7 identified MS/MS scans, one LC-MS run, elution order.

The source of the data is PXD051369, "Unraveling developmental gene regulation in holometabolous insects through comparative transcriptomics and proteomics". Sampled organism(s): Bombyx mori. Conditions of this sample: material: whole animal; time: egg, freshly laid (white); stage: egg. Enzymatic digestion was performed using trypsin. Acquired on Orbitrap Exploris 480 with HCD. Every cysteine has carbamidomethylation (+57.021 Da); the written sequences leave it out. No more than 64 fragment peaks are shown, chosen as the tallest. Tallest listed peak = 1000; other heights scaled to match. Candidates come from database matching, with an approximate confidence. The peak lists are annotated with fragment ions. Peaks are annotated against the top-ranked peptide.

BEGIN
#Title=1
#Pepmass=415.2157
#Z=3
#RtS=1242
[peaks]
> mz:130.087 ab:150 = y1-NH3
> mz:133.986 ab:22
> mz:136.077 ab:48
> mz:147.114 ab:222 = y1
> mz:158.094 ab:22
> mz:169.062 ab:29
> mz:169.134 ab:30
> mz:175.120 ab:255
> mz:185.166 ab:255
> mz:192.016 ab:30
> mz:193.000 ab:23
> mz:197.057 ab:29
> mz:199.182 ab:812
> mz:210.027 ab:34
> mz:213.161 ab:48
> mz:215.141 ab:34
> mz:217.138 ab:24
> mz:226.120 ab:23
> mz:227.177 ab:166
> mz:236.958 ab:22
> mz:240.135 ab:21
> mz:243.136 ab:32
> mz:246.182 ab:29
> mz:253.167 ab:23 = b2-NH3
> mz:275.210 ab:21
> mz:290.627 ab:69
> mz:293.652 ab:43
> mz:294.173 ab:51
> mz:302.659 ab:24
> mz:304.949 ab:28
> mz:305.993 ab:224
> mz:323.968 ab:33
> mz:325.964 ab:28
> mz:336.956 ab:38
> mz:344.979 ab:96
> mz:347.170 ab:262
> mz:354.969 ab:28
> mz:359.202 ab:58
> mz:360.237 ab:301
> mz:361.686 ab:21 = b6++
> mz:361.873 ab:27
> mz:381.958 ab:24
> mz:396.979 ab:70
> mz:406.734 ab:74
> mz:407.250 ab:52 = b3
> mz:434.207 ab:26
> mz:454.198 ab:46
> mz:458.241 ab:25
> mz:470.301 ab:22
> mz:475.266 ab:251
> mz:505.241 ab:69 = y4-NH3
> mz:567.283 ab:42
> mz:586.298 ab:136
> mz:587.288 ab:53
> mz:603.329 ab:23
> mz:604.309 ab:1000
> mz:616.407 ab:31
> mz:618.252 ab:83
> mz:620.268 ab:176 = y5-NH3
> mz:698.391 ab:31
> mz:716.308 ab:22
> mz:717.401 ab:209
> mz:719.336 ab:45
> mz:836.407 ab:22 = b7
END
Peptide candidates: {"LRHEADNFNK": "strong"}
Elemental formula: C53H82N18O17 | Matched intensity: 12% | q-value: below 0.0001

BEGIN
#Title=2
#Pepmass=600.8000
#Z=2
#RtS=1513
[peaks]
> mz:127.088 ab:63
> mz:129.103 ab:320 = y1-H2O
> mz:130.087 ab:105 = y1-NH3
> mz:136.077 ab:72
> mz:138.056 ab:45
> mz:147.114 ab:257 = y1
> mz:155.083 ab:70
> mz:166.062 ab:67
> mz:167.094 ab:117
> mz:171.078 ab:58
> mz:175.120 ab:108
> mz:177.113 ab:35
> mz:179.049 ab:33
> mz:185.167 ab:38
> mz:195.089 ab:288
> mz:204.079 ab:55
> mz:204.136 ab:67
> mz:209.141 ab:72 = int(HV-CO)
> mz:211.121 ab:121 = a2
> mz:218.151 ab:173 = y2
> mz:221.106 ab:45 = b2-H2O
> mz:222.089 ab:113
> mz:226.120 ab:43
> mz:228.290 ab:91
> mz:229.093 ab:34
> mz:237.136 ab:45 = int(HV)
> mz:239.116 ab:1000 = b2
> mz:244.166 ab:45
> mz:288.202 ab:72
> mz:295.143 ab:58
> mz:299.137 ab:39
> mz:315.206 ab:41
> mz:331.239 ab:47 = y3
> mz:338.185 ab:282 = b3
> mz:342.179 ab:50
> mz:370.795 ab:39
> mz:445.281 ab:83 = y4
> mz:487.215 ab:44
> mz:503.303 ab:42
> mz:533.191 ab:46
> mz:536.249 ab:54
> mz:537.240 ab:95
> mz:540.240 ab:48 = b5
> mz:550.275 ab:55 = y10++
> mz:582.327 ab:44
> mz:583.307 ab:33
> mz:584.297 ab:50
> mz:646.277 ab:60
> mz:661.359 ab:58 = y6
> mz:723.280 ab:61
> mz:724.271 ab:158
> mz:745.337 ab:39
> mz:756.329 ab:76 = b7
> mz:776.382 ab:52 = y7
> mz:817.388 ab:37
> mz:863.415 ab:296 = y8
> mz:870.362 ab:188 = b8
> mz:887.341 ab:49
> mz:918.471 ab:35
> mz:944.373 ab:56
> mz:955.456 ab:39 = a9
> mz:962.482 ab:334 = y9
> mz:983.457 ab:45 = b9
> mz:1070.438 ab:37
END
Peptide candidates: {"THVSDTDNIAK": "very strong"}
Elemental formula: C49H81N15O20 | Matched intensity: 58% | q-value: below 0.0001

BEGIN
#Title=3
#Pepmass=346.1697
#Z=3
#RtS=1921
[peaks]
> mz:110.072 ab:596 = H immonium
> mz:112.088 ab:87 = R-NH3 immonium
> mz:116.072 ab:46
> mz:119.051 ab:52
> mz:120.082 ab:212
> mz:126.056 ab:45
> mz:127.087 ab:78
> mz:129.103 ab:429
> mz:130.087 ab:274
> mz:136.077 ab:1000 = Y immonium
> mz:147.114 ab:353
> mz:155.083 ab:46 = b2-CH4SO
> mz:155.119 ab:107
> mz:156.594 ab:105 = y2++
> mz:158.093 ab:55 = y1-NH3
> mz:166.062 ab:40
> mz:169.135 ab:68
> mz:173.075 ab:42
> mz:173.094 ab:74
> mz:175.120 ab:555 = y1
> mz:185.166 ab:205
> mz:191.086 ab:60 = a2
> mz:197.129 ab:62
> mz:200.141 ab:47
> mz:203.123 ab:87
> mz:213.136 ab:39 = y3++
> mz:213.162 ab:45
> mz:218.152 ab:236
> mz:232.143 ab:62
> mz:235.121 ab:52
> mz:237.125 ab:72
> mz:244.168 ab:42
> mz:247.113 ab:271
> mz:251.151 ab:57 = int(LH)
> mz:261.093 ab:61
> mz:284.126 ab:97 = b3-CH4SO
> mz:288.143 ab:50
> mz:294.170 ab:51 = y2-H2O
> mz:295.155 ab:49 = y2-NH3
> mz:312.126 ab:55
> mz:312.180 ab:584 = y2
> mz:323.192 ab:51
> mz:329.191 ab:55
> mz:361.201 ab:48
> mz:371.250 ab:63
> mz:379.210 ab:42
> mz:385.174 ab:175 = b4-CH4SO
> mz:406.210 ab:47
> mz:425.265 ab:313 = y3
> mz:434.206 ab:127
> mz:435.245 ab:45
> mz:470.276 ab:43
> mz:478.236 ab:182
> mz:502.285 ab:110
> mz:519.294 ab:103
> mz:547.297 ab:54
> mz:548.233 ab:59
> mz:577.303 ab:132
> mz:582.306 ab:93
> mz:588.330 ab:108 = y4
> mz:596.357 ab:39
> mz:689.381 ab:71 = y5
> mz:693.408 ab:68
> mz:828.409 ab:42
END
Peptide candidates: {"M(ox)AETYLHR": "very strong"}
Elemental formula: C44H69N13O14S | Matched intensity: 47% | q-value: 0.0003

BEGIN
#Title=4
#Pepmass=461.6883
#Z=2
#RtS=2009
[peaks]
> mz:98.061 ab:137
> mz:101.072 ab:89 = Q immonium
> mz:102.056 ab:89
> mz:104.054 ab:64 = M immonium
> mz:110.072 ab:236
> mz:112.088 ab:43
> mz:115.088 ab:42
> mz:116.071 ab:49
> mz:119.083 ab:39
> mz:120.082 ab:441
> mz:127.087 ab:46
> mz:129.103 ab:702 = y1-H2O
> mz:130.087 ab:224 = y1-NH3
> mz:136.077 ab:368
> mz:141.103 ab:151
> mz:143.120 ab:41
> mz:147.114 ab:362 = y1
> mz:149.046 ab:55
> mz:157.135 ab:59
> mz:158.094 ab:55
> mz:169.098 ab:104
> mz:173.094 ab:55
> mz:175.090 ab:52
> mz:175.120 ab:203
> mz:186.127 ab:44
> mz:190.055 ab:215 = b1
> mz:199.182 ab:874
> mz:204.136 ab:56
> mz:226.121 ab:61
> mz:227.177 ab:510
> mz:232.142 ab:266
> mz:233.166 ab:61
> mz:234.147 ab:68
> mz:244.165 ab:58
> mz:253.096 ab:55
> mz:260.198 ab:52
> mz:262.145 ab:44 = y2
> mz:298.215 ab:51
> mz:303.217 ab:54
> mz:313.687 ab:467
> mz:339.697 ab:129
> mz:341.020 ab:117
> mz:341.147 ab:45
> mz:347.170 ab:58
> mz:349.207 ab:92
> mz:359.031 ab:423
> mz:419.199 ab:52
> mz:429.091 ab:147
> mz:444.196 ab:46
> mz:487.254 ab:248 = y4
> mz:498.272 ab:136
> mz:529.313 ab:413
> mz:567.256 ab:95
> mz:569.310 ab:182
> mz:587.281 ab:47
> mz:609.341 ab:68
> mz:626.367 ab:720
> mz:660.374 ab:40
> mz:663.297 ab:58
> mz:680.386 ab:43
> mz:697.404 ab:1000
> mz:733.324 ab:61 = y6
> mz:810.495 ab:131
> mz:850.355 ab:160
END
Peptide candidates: {"(ac)-M(ox)MDPQDK": "strong"}
Elemental formula: C36H59N9O15S2 | Matched intensity: 18% | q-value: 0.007

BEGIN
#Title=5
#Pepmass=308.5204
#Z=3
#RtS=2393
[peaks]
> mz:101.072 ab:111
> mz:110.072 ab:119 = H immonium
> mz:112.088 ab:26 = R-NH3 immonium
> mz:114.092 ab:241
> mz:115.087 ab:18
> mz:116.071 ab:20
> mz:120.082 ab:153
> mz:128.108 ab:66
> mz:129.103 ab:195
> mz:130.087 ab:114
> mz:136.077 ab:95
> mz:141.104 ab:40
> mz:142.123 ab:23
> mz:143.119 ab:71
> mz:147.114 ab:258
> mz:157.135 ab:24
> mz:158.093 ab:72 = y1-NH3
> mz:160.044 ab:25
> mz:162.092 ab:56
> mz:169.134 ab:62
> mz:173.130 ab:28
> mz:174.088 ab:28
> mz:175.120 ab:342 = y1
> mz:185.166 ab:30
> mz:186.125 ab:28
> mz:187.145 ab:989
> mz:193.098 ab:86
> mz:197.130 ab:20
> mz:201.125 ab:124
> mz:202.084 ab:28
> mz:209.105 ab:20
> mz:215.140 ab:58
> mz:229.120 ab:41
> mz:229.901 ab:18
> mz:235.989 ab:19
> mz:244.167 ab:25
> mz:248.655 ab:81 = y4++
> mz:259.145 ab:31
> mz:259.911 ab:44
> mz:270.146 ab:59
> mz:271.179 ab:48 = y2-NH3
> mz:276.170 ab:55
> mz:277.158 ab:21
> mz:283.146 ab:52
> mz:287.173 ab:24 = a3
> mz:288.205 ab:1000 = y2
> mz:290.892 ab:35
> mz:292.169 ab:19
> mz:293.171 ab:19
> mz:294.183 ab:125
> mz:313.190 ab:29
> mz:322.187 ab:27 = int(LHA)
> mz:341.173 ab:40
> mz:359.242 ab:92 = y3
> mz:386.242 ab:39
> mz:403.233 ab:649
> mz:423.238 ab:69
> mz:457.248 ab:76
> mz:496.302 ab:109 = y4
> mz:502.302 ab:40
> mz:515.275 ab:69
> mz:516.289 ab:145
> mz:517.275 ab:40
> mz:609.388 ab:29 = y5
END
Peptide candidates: {"INSLHALR": "very strong"}
Elemental formula: C40H70N14O11 | Matched intensity: 29% | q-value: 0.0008

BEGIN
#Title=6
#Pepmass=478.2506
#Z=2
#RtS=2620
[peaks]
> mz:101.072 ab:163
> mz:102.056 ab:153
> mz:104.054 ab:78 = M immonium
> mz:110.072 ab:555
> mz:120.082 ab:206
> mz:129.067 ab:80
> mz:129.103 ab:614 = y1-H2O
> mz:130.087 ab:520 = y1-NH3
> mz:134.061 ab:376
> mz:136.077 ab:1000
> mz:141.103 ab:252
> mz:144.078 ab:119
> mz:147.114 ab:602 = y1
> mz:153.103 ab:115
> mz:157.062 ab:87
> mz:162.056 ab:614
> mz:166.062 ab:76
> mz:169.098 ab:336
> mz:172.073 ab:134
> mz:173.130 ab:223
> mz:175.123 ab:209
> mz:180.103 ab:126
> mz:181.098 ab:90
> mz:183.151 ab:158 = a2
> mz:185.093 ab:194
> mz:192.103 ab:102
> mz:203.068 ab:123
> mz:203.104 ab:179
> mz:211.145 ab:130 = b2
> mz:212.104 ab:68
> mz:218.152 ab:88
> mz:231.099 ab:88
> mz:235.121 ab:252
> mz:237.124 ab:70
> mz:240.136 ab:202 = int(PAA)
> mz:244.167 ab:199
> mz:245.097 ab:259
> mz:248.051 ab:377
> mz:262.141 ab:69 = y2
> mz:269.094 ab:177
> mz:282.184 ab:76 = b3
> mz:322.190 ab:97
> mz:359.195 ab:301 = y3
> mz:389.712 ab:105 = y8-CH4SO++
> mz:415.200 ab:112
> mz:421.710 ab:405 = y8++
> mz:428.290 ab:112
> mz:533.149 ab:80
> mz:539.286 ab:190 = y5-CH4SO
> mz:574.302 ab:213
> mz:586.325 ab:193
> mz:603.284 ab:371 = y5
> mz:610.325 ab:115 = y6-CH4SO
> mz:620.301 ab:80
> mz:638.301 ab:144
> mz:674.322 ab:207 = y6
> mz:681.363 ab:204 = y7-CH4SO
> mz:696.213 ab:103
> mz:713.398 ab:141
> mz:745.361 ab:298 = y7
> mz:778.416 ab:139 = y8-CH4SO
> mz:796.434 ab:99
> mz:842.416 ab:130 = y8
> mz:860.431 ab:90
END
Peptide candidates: {"LPAAPM(ox)PDK": "very strong"}
Elemental formula: C42H70N10O13S | Matched intensity: 36% | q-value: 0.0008

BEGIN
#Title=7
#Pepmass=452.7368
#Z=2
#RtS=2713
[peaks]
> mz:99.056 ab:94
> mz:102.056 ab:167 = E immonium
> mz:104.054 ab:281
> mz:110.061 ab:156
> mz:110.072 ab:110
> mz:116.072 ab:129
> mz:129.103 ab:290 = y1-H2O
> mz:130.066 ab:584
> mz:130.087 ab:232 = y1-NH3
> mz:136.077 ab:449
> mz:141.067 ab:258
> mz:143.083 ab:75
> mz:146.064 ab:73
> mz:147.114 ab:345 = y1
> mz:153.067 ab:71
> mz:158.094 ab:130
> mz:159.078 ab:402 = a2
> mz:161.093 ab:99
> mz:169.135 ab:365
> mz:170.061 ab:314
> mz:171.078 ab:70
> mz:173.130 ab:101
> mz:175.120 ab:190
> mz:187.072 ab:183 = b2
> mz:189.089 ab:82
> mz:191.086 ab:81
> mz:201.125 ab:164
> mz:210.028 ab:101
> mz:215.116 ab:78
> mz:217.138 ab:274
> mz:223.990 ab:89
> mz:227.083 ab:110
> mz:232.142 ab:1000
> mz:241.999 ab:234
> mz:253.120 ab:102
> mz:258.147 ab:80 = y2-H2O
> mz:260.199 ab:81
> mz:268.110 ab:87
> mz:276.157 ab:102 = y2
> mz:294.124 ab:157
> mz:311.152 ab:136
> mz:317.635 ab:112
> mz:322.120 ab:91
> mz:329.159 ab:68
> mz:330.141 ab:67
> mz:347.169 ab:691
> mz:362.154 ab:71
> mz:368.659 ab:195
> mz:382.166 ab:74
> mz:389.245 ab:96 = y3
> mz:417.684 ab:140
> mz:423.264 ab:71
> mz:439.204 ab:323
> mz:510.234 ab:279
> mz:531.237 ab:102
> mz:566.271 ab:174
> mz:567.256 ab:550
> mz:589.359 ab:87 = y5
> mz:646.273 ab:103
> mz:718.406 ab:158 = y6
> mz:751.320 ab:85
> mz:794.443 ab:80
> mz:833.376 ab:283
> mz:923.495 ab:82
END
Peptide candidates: {"GEESLLEK": "strong"}
Elemental formula: C38H65N9O16 | Matched intensity: 18% | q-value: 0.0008